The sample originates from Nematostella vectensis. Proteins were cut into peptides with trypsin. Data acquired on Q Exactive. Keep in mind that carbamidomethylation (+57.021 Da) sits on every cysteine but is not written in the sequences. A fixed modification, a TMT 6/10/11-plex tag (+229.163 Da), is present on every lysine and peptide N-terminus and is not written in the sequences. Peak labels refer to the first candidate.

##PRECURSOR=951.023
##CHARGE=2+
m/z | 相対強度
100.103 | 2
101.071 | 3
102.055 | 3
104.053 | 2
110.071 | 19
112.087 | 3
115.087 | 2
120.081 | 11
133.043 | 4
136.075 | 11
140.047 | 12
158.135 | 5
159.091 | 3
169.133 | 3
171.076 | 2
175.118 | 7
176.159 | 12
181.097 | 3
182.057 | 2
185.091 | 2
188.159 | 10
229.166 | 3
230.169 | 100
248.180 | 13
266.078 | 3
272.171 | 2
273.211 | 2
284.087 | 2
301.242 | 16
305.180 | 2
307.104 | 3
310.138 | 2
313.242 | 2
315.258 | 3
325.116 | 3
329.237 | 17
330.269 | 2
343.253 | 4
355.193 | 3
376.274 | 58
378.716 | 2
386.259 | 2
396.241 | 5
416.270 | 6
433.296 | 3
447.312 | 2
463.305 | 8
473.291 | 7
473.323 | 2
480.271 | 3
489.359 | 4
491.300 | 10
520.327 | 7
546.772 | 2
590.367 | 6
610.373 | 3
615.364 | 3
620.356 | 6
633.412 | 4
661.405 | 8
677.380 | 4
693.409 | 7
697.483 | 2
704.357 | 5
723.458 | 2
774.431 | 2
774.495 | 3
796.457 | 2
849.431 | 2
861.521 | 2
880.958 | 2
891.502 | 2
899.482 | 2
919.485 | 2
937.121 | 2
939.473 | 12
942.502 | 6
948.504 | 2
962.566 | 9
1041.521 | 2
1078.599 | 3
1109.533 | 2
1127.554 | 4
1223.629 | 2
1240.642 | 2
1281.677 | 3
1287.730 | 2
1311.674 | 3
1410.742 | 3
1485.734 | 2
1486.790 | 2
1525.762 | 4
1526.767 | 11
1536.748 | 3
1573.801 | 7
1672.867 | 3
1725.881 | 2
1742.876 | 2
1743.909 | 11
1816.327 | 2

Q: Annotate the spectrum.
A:
ion	m/z
y1	376.274
y2	491.300
y3	590.367
y4	661.405
y5	774.495
y6	861.521
y7	962.566
y10	1281.677
b1	329.237
b2	416.270
b3	473.291
b4	620.356
b5	677.380
b7	939.473
b9	1127.554
b10	1240.642
b11	1311.674
b12	1410.742
b13	1525.762
b9-H2O	1109.533
a1	301.242
prec-NH3++	942.502
Imm-F	120.081
cleaved tag	230.169

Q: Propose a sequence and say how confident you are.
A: {"VSGFGFDTSLAVDK": 0.99}

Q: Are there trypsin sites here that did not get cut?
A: The peptide contains none.

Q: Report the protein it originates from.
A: Uncharacterized protein (NEMVEDRAFT_v1g130842, A7ST97), residues 394 to 407.